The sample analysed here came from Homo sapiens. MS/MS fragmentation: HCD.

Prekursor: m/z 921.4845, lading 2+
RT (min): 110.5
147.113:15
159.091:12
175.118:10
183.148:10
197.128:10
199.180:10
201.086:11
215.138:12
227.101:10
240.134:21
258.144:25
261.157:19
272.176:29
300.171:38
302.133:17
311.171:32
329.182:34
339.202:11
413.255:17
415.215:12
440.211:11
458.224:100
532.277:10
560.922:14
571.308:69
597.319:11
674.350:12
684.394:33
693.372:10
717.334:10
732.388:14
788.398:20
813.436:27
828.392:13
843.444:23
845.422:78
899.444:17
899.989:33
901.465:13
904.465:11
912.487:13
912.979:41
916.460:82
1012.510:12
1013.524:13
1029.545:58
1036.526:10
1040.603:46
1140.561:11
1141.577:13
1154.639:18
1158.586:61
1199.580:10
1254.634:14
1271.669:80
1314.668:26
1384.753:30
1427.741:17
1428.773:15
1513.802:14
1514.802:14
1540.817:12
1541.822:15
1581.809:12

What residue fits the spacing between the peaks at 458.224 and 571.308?
The step is 113.084; leucine or isoleucine (L/I) has residue mass 113.084 and matches it.

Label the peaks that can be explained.
y1+ (147.113) | y2+ (261.157) | y7+ (788.398) | y8+ (845.422) | y9+ (916.460) | y10+ (1029.545) | y11+ (1158.586) | y12+ (1271.669) | y13+ (1384.753) | y14+ (1513.802) | y16++ (843.444) | b2+ (258.144) | b3+ (329.182) | b4+ (458.224) | b5+ (571.308) | b6+ (684.394) | b7+ (813.436) | b15+ (1581.809) | y8-NH3+ (828.392) | y10-NH3+ (1012.510) | y12-NH3+ (1254.634) | b2-H2O+ (240.134) | b3-H2O+ (311.171) | b4-H2O+ (440.211) | precursor-H2O++ (912.487) | precursor-NH3++ (912.979) | int(AE) (201.086) | int(TAE) (302.133) | y14+ 13C (1514.802)

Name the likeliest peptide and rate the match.
[Carbamyl]-LTAEILELAGNAARDNK, 90%

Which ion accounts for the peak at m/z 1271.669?
mz=1271.669; ion=y12+; description=the last 12 residues (LELAGNAARDNK), charge 1+